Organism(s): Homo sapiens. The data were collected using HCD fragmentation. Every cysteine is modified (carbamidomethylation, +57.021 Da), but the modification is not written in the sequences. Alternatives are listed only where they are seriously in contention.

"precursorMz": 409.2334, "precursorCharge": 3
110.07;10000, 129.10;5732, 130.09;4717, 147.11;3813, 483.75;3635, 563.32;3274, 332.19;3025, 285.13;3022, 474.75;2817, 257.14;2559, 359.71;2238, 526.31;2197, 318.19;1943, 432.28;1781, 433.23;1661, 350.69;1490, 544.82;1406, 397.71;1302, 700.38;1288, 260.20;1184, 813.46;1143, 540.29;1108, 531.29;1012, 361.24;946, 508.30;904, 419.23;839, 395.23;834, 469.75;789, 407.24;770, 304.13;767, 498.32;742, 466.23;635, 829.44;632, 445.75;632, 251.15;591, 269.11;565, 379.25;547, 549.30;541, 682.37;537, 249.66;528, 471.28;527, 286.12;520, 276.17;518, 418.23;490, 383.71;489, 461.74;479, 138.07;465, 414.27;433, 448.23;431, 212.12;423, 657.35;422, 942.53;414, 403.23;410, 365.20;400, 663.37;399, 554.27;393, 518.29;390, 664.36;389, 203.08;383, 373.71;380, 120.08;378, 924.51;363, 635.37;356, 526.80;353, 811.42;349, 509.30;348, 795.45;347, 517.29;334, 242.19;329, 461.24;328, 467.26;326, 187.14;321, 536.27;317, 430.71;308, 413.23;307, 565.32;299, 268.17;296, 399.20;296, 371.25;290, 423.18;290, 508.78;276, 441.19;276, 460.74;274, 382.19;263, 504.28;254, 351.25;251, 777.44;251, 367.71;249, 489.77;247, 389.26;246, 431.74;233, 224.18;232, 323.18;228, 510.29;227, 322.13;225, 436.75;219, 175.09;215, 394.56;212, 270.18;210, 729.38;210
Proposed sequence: (ac)-LEKLHMATLK (highly likely, 90%)
Modified residues: acetylation on the N-terminus
Chemical formula: C55H96N14O15S
Matched intensity: 63%
Bond coverage: 8 of 9
Observed mass: 1224.678 Da
Order not fixed by the main ion series: L1-E2
Labelled peaks: Imm-H 110.07, y1-H2O 129.10, y1-NH3 130.09, y1 147.11, internal MA-CO 175.09, internal MA 203.08, y2-H2O 242.19, internal LH 251.15, y2 260.20, internal HM 269.11, internal MAT-H2O 286.12, internal MAT 304.13, b5²⁺ 332.19, y6²⁺ 350.69, y3 361.24, internal KLH 379.25, internal LHM 382.19, b3-H2O 395.23, b6²⁺ 397.71, precursor-H2O³⁺ 403.23, y7²⁺ 407.24, y4-H2O 414.27, y4 432.28, b7²⁺ 433.23, internal HMAT 441.19, y8²⁺ 471.28, b8-H2O²⁺ 474.75, b8²⁺ 483.75, b4-NH3 509.30, y9-H2O²⁺ 526.80, b9-H2O²⁺ 531.29, b9²⁺ 540.29, y5 563.32, b5 663.37, y6-H2O 682.37, y6 700.38, y7-H2O 795.45, y7 813.46